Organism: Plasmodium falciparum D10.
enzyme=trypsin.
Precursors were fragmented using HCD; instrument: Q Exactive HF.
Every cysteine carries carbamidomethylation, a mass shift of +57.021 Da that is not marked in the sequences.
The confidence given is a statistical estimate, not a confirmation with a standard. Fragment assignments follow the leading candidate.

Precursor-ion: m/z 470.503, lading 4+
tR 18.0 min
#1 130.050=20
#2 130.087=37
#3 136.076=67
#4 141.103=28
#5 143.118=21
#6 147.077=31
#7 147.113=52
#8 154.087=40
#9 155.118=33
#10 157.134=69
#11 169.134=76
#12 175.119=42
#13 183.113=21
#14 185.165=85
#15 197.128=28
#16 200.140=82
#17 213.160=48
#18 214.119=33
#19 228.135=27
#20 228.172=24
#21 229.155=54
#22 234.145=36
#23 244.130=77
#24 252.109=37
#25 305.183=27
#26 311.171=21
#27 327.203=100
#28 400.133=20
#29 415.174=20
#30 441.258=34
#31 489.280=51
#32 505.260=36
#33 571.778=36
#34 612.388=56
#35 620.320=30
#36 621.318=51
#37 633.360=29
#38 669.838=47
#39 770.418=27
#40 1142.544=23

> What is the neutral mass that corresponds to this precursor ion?
1877.983 Da = 4 × (m/z − 1.00728).

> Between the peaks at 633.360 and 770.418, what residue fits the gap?
Gap of 137.058 observed, consistent with residue mass 137.059 for histidine (H).

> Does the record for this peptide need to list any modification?
No, there is none to report.

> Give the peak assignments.
y1 +K 147.113 | y2 +S 234.145 | y3 +A 305.183 | y5 +AE 505.260 | y6 +K 633.360 | y7 +H 770.418 | y10 +NEE 1142.544 | y10²⁺ 571.778 | y11²⁺ +V 621.318 | y12²⁺ +P 669.838 | b2 +IV 213.160 | b3 +N 327.203 | y1-NH3 130.087 | y5-H2O²⁺ 244.130 | a2 185.165 | int PV-CO 169.134 | int PV 197.128 | int KA 200.140 | int VN 214.119 | int NI 228.135 | int PVN 311.171

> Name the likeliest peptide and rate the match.
IVNITPVNEEHKAEASK (confidence 0.99)

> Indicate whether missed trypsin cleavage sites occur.
missed=1; after K12.